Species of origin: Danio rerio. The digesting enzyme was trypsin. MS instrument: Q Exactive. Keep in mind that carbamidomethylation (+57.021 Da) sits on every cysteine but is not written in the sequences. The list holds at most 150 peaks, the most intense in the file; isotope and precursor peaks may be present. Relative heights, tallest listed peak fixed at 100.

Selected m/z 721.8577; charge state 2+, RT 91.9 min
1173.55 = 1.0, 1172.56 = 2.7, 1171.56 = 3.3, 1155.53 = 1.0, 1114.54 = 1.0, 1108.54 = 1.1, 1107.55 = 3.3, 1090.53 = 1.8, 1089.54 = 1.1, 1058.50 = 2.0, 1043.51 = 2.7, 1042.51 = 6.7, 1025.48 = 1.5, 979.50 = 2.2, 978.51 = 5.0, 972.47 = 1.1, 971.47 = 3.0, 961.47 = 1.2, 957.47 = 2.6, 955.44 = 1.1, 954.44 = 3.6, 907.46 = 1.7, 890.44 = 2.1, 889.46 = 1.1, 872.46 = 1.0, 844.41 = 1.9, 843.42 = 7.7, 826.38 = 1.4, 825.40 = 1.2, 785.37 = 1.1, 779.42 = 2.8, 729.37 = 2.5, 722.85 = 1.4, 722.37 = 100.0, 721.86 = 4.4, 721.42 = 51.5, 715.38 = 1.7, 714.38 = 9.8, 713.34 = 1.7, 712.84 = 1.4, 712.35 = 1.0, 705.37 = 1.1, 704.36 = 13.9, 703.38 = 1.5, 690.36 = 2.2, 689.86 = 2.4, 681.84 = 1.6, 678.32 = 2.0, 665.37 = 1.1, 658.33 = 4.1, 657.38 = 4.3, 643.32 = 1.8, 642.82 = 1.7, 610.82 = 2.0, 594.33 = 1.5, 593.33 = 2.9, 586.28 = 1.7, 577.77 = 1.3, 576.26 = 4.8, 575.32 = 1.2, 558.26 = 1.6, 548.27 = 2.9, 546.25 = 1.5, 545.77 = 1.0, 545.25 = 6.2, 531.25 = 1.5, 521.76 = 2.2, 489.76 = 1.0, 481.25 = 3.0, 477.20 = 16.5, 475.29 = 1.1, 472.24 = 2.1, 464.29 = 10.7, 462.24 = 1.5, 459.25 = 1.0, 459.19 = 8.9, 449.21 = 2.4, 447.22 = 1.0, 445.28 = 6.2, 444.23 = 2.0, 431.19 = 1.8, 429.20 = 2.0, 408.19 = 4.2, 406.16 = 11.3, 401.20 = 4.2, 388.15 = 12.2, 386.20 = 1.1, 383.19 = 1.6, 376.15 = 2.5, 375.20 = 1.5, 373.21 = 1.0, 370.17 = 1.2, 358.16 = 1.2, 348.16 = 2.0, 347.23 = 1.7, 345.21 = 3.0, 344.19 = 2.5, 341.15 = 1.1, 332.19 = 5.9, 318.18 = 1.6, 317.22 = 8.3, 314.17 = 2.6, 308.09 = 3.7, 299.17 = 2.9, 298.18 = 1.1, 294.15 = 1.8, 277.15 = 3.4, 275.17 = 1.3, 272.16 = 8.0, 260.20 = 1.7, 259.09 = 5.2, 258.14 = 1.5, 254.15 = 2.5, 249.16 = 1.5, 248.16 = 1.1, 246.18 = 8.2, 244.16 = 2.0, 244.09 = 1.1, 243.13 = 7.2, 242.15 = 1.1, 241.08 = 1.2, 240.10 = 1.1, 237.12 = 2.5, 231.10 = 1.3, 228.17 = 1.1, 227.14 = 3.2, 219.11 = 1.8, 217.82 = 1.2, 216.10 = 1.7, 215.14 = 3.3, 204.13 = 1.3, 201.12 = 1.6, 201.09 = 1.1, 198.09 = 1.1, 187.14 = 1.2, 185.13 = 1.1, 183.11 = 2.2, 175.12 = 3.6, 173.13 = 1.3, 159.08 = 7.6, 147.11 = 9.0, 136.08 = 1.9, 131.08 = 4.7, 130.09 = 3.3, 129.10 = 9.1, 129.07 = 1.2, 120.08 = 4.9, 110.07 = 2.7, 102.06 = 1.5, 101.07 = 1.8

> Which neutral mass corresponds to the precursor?
The m/z less the proton mass (1.00728), all multiplied by 2, is 1441.701 Da.

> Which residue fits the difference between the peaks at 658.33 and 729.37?
The gap equals 71.04 and corresponds to alanine (A), which has a residue mass of 71.04.

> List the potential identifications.
#1 SALEAQNALHNM(ox)K | 99%

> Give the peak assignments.
101.07  Q immonium
102.06  E immonium
110.07  H immonium
129.10  y1-H2O
130.09  y1-NH3
131.08  a2
147.11  y1
159.08  b2
244.16  a3
254.15  b3-H2O
272.16  b3
294.15  y2
299.17  internal NAL
314.17  internal ALE
344.19  y3-CH4SO
373.21  a4
383.19  b4-H2O
401.20  b4
408.19  y3
472.24  b5
481.25  y4-CH4SO
489.76  y9-CH4SO^2+
521.76  y9^2+
545.25  y4
546.25  y4 isotope
586.28  y10^2+
594.33  y5-CH4SO
610.82  y11-CH4SO^2+
642.82  y11^2+
643.32  y11^2+ isotope
658.33  y5
665.37  y6-CH4SO
689.86  prec-CH4SO^2+
690.36  prec-CH4SO^2+ isotope
712.35  y6-NH3
712.84  prec-H2O^2+
713.34  prec-NH3^2+
729.37  y6
785.37  b8
826.38  y7-NH3
843.42  y7
844.41  y7 isotope
954.44  y8-NH3
955.44  y8-NH3 isotope
971.47  y8
972.47  y8 isotope
978.51  y9-CH4SO
1025.48  y9-NH3
1042.51  y9
1043.51  y9 isotope
1107.55  y10-CH4SO
1171.56  y10
1172.56  y10 isotope

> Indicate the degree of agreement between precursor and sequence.
With a calculated m/z of 721.8565, the error comes to +1.7 ppm.

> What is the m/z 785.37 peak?
mz=785.37; ion=b8; description=the first 8 residues (SALEAQNA), charge 1+

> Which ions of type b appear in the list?
b2, b3, b4, b5 and b8.